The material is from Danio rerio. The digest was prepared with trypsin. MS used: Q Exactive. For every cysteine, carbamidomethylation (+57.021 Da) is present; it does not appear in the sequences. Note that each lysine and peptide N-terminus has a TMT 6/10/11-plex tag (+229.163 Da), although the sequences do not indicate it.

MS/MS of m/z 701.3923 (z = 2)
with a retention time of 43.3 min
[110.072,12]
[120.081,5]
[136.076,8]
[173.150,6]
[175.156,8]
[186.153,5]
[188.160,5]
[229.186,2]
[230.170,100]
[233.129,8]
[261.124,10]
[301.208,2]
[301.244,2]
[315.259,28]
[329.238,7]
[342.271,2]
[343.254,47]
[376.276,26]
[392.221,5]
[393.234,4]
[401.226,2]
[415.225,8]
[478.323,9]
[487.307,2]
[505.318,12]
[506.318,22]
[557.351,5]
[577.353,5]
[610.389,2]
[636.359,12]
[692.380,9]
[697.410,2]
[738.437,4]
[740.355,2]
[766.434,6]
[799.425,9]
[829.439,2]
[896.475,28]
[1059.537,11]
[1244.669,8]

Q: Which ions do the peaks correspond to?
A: 376.276 y1 +K, 505.318 y2 +E, 636.359 y3 +M, 799.425 y4 +Y, 896.475 y5 +P, 1059.537 y6 +Y, 343.254 b1 +L, 506.318 b2 +Y, 766.434 b4 +PY, 487.307 y2-H2O, 315.259 a1, 478.323 a2, 738.437 a4, 233.129 internal YP-CO, 261.124 internal YP, 136.076 immonium Y, 230.170 tag ion

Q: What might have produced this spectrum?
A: LYPYMEK
Posterior probability: 0.99

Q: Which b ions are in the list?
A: b1, b2 and b4.